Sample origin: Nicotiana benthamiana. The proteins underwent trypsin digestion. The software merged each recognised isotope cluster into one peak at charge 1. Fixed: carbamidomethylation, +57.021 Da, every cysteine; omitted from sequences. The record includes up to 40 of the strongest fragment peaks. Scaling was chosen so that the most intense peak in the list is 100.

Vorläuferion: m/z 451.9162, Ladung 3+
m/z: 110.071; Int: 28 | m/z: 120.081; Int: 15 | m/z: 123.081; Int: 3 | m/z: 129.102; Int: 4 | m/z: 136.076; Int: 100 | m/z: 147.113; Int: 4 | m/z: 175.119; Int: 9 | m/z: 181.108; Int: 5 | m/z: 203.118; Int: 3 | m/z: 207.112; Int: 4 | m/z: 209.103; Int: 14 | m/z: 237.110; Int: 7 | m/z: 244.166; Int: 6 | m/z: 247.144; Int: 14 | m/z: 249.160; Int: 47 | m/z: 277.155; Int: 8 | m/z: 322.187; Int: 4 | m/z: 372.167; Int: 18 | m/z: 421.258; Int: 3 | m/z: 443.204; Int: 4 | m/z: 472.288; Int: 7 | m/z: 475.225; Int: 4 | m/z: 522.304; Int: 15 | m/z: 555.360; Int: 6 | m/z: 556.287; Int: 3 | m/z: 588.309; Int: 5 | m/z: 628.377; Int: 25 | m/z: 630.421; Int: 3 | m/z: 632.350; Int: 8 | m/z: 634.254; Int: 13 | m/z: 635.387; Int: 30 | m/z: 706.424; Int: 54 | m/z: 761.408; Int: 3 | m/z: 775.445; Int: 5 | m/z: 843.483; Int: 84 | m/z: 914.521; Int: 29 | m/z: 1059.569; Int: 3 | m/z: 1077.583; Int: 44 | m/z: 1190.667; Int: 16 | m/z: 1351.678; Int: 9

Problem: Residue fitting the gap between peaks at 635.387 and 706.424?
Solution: Gap of 71.037 observed, consistent with residue mass 71.037 for alanine (A).

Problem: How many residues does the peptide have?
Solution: A total of 11 residues.

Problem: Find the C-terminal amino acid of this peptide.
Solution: That is arginine (R).

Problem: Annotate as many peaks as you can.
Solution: 175.119: y1 +R, 322.187: y2 +F, 421.258: y3 +V, 522.304: y4 +T, 635.387: y5 +L, 706.424: y6 +A, 843.483: y7 +H, 914.521: y8 +A, 1077.583: y9 +Y, 1190.667: y10 +I, 277.155: b2 +YI, 1059.569: y9-18, 249.160: a2, 181.108: internal AH-28, 209.103: internal AH, 247.144: internal VF, 372.167: internal YAH, 443.204: internal YAHA, 110.071: Imm-H, 120.081: Imm-F, 136.076: Imm-Y

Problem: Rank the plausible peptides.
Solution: YIYAHALTVFR (99%)

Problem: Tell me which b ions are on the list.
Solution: b2.

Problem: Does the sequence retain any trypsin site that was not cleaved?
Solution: None were missed.

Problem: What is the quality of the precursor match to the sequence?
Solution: Error in ppm: +2.0 (calculated m/z 451.9153).

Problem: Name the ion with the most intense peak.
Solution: The signal at m/z 136.076 corresponds to Imm-Y, namely the immonium ion of tyrosine.